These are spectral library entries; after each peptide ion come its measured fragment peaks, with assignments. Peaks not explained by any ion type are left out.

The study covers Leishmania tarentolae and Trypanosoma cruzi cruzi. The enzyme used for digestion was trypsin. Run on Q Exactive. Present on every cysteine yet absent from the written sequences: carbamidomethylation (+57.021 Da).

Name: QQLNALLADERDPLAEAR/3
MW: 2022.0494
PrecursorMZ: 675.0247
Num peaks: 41
158.092 8 y1-NH3
175.119 20 y1
228.134 20 internal-LN
229.130 11 a2
239.114 43 b2-H2O
240.098 77 b2-NH3
246.156 79 y2
257.124 28 b2
299.171 17 internal-LNA
352.199 10 b3-H2O
353.181 22 b3-NH3
370.209 8 b3
401.177 8 internal-DER
412.255 6 internal-LNAL
446.235 6 y4
464.254 8 y8^2
466.241 5 b4-H2O
467.225 18 b4-NH3
519.768 5 y9-H2O^2
520.259 5 y9-NH3^2
528.776 100 y9^2
537.276 8 b5-H2O
538.262 64 b5-NH3
586.291 14 y10^2
621.807 31 y11^2
650.365 9 b6-H2O
651.351 6 b6-NH3
656.372 98 y6
669.021 97 parent-H2O^3
678.349 60 y12^2
734.892 48 y13^2
763.444 5 b7-H2O
770.410 45 y14^2
818.913 9 y15-NH3^2
827.432 62 y15^2
875.462 6 y16-NH3^2
883.975 59 y16^2
889.455 8 b16^2
948.004 5 y17^2
949.510 25 b9-H2O
1225.580 5 y11-NH3
Estimated probability: 99%